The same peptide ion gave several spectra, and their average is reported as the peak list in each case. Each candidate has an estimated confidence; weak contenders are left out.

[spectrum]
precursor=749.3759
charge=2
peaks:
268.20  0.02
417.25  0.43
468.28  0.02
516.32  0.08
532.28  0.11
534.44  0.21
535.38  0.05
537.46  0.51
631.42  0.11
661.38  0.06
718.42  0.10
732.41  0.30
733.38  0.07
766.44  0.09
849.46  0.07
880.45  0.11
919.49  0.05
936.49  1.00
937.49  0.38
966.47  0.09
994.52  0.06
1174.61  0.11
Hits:
1. Q(-17.03)VLTHGFTVDGQGR (firm)
Modifications: cyclisation to pyroglutamate on Q1; Molecular formula: C65H100N20O21; Theoretical neutral mass: 1496.7372 Da; Protein match: Isoleucine--tRNA ligase (ileS, P00956); Position in protein: 588-601; Residues whose order the peaks leave open: Q1-L3, G6-F7, G11-R14
Assignments: 936.49 -> y9, 537.46 -> y10^2, 417.25 -> y4, 937.49 -> y9 iso1, 732.41 -> y7, 534.44 -> a5, 1174.61 -> y11, 532.28 -> y5, 631.42 -> y6, 966.47 -> b9, 766.44 -> b7, 849.46 -> b8-18, 733.38 -> y7 iso1, 919.49 -> y9-17

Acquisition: In terms of species, the sample is from Escherichia coli. Fragmentation method: HCD. MS2 resolution: low (0.5 m/z tolerance).